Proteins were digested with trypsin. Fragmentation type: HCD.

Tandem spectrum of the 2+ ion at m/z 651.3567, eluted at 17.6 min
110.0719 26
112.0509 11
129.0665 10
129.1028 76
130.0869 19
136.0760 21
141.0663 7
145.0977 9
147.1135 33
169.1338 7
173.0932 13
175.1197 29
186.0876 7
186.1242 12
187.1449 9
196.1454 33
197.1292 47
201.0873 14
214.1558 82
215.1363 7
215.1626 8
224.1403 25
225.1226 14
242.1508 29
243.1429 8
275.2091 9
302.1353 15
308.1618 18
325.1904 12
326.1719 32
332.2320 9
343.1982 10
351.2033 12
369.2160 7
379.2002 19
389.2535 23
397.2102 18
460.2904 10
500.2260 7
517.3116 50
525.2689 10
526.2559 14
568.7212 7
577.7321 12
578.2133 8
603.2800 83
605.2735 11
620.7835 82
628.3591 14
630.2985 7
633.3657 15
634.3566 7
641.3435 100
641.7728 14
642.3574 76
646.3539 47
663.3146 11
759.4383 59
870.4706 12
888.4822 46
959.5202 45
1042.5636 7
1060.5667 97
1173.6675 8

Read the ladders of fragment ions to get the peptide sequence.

Precursor: m/z 651.3567; charge: 2+; neutral mass: 1300.699 Da.

y series read C-terminus first; origin at water plus a proton (19.018):
y1 147.1135: +128.0957 = K
y2 275.2091: +128.0956 = K
y3 332.2320: +57.0229 = G
y4 389.2535: +57.0215 = G
y5 460.2904: +71.0369 = A
y6 517.3116: +57.0212 = G
y7 646.3539: +129.0423 = E
y8 759.4383: +113.0844 = L/I
y9 888.4822: +129.0439 = E
y10 959.5202: +71.0380 = A
y11 1060.5667: +101.0465 = T
The whole peptide (MH+) lies 241.14 above the last y ion, matching possibly L/I + Q

b ladder (N-terminus first), start = proton (1.007):
b2 242.1508: +241.1435 = possibly L/I + Q
b3 343.1982: +101.0474 = T

What the steps support is [gap 241.1435]TAELEGAGGKK; they leave the rest open. I and L are not distinguished.

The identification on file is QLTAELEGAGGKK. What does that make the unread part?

241.1435 = QL (calculated 241.143)
Peptide mass: 1300.699 Da (calculated).

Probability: 99%
Identified fragments: 147.11 [y1], 275.21 [y2], 332.23 [y3], 389.25 [y4], 460.29 [y5], 517.31 [y6], 646.35 [y7], 759.44 [y8], 888.48 [y9], 959.52 [y10], 1060.57 [y11], 242.15 [b2], 343.20 [b3], 129.10 [y1-18], 130.09 [y1-17], 870.47 [y9-18], 1042.56 [y11-18], 224.14 [b2-18], 225.12 [b2-17], 325.19 [b3-18], 326.17 [b3-17], 397.21 [b4-17], 525.27 [b5-18], 526.26 [b5-17], 214.16 [a2], 642.36 [parent-18^2], 129.07 [int(GA)], 145.10 [int(TA-28)], 173.09 [int(TA)], 186.09 [int(GAG)], 186.12 [int(GK)], 201.09 [int(AE)], 302.14 [int(TAE)]